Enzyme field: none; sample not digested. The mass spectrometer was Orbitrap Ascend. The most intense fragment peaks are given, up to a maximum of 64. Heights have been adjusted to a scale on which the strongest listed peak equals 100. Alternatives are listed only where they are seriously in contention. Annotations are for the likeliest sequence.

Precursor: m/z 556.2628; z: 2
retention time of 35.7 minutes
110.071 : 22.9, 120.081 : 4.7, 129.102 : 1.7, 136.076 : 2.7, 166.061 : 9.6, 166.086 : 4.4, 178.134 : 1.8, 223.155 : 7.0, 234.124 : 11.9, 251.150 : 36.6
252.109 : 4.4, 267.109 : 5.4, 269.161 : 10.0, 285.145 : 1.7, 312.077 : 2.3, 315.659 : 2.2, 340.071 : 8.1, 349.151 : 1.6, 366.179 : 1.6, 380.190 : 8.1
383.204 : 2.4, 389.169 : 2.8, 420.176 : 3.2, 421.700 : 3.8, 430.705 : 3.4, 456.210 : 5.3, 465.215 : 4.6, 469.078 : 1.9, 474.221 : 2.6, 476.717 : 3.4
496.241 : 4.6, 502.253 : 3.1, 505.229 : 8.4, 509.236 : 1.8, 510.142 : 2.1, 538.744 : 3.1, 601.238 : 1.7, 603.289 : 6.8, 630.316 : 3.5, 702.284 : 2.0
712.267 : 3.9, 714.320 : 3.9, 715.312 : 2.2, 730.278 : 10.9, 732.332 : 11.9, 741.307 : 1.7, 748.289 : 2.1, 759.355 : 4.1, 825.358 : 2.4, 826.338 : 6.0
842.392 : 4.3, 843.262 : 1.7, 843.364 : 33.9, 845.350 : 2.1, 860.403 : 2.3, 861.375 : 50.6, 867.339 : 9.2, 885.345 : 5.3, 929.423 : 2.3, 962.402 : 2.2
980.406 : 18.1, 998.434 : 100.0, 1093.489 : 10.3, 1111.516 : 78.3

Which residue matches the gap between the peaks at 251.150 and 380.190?
With a residue mass of 129.043, glutamate (E) matches the gap of 129.040.

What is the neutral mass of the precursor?
Mass (neutral) 1110.511 Da, computed as (m/z − 1.00728) × 2.

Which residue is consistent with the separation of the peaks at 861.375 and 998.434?
Gap of 137.059 observed, consistent with residue mass 137.059 for histidine (H).

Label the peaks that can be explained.
y2 +HL 269.161; y3 +N 383.204; y5 +GY 603.289; y6 +E 732.332; y7 +E 861.375; y8 +H 998.434; b2 +IH 251.150; b3 +E 380.190; b4 +E 509.236; b7 +GYN 843.364; y3-NH3 366.179; y6-H2O 714.320; b7-H2O 825.358; b7-NH3 826.338; a2 223.155; parent 1111.516; int(HE) 267.109; imm H 110.071; imm Y 136.076

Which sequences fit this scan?
  IHEEGYNHL (confident, 99%)
Looks chimeric with: NHHLQETSF [z=2] - y1 166.086; b2 252.109; b3 389.169; b4 502.253; b5 630.316; b6 759.355; b7 860.403